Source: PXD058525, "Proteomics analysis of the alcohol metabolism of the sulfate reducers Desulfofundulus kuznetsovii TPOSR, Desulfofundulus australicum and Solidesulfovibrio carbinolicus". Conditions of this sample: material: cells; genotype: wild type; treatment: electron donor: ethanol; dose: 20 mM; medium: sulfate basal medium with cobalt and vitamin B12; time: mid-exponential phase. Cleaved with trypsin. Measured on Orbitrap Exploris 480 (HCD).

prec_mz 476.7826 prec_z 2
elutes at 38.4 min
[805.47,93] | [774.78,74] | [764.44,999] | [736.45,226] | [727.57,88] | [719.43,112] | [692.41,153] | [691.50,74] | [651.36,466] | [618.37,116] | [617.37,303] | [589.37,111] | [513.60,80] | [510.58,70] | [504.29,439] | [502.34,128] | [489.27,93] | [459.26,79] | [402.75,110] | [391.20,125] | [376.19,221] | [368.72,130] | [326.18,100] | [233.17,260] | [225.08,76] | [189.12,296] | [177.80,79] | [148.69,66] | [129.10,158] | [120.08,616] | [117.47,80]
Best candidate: FLKFDLLG
Est. probability: 98%
Modifications: none
Calculated mass: 951.5430 Da
Share of listed intensity explained: 68%
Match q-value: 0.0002
Precursor neutral mass: 951.551 Da
Order not fixed by the main ion series: K3-D5, L7-G8
What each peak is: 120.08 immonium F, 189.12 y2, 233.17 a2, 326.18 b5++, 376.19 int. FDL, 391.20 int. KFD, 489.27 int. FDLL, 504.29 int. LKFD, 651.36 b5, 692.41 y6, 736.45 a6, 764.44 b6, 805.47 y7